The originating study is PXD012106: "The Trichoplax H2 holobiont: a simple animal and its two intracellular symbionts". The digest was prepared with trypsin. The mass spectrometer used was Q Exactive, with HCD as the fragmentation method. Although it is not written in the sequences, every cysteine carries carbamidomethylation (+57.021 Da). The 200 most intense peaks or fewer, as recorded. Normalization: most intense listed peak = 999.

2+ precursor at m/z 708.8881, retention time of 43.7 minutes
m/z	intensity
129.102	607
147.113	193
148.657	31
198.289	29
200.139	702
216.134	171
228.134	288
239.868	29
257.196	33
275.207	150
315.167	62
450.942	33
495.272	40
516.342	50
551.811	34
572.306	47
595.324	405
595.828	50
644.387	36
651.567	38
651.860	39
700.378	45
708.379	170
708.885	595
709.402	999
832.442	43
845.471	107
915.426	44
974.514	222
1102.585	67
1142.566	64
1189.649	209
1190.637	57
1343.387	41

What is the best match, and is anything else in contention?
NISKEEAEQLKK
Reliability: 0.99

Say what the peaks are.
147.113 y1+; 275.207 y2+; 516.342 y4+; 845.471 y7+; 974.514 y8+; 551.811 y9++; 1189.649 y10+; 595.324 y10++; 651.860 y11++; 228.134 b2+; 315.167 b3+; 572.306 b5+; 1142.566 b10+; 129.102 y1-H2O+; 257.196 y2-H2O+; 200.139 a2+; 700.378 parent-NH3++; 708.885 parent++; 216.134 internal SK; 595.828 y10++ 13C

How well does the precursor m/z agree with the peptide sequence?
The error is -0.3 ppm relative to the theoretical m/z of 708.8883.

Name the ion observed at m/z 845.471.
It is y7+ at m/z 845.471: the last 7 residues (EAEQLKK), charge 1+.